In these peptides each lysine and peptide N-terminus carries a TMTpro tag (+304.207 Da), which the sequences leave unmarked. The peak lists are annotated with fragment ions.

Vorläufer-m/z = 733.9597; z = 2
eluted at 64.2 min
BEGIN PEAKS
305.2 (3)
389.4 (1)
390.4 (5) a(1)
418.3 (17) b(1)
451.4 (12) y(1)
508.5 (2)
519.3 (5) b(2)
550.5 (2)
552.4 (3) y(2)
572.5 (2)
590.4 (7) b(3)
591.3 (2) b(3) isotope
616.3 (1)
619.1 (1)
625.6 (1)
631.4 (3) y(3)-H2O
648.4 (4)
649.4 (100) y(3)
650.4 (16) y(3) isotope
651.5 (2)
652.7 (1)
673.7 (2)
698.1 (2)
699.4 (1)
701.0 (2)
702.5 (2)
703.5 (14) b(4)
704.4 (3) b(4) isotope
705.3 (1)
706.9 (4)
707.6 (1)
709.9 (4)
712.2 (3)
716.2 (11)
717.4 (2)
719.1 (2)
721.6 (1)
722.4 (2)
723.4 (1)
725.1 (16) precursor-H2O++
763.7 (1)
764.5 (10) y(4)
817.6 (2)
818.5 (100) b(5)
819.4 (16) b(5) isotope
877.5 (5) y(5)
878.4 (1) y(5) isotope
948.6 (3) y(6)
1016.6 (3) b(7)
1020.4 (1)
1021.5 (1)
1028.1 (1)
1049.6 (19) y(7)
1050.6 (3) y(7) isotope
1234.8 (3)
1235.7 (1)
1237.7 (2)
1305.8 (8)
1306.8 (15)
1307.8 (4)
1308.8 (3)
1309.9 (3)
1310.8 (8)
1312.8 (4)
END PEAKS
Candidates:
1. ITALDPTK [firm]
PTMs: only the fixed ones
Monoisotopic mass: 1465.9001 Da
Intensity explained: 75%
Bonds covered: 7 of 7
Precursor neutral mass: 1465.905 Da

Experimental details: Organism: Drosophila melanogaster. The study maps proteins in proximity to the receptor tyrosine kinase Alk in the Drosophila larval brain by in vivo proximity labelling with BirA*, TurboID and miniTurbo fused to endogenous Alk via CRISPR/Cas9 knock-in. Biotinylated proteins were enriched on streptavidin and quantified by multiplexed TMTpro LC-MS/MS against control brains. Recorded for this sample: material: larval brain; extract: streptavidin pull-down of biotinylated proteins. Digestion was done with trypsin. Mass spectrometer Orbitrap Fusion Lumos, fragmentation CID. Fragment m/z values are accurate only to about 0.5.